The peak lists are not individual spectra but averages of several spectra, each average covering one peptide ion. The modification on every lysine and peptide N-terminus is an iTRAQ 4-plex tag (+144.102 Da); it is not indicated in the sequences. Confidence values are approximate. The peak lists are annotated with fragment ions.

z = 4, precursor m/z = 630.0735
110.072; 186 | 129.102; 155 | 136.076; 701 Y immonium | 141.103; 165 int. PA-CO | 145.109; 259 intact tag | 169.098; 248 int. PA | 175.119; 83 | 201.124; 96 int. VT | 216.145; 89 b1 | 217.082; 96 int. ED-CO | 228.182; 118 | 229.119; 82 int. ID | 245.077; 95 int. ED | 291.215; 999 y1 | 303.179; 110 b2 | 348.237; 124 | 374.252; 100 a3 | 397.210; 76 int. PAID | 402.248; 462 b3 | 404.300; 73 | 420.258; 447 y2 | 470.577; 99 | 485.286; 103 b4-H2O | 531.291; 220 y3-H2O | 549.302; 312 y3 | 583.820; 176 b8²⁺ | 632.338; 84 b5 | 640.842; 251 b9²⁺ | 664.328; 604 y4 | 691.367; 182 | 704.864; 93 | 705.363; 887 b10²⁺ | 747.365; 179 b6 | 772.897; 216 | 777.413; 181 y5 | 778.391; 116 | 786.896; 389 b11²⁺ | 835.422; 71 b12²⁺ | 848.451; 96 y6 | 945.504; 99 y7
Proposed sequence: ASVTEDFKNEYPAIDEEK (prob. 0.99)
PTMs: only the fixed ones | Explained intensity: 84% | Bond coverage: 15 of 17

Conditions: Material from Plasmodium falciparum was analysed. Fragmentation = HCD.